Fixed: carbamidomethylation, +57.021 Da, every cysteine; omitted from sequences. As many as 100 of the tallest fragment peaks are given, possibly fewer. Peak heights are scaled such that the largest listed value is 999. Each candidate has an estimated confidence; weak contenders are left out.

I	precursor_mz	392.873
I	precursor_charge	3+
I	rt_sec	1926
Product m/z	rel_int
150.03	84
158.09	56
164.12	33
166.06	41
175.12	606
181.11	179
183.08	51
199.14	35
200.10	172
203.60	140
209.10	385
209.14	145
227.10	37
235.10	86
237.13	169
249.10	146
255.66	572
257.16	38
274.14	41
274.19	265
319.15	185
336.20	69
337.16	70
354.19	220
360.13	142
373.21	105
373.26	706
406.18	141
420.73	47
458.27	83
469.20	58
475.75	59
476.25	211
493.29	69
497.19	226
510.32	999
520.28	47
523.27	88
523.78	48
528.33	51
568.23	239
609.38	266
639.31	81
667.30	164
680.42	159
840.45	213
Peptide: HAQCAVHVVR
Assignment confidence: confident
Competing matches: none found
Modifications: only the fixed ones
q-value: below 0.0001
Protein: Universal stress family protein (SPO0463, Q5LW79)
Measured neutral mass: 1175.597 Da
Peak annotations: 175.12 y1 +R, 274.19 y2 +V, 373.26 y3 +V, 510.32 y4 +H, 255.66 y4 2+, 609.38 y5 +V, 680.42 y6 +A, 840.45 y7 +C, 420.73 y7 2+, 520.28 y9 2+ +AQ, 209.10 b2 +HA, 337.16 b3 +Q, 497.19 b4 +C, 249.10 b4 2+, 568.23 b5 +A, 667.30 b6 +V, 158.09 y1-NH3, 257.16 y2-NH3, 493.29 y4-NH3, 476.25 y8-NH3 2+, 319.15 b3-H2O, 181.11 a2, 469.20 a4, 199.14 internal VV, 200.10 internal AQ, 209.14 internal VH-CO, 237.13 internal VH, 336.20 internal VHV, 360.13 internal AQC

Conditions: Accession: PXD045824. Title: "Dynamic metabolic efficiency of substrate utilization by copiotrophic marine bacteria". The study covers Alteromonas macleodii and Ruegeria pomeroyi DSS-3. Conditions of this sample: strain: DSS-3; material: cells; medium: acetate. Cleaved with trypsin. Mass spectrometer used: Orbitrap Fusion.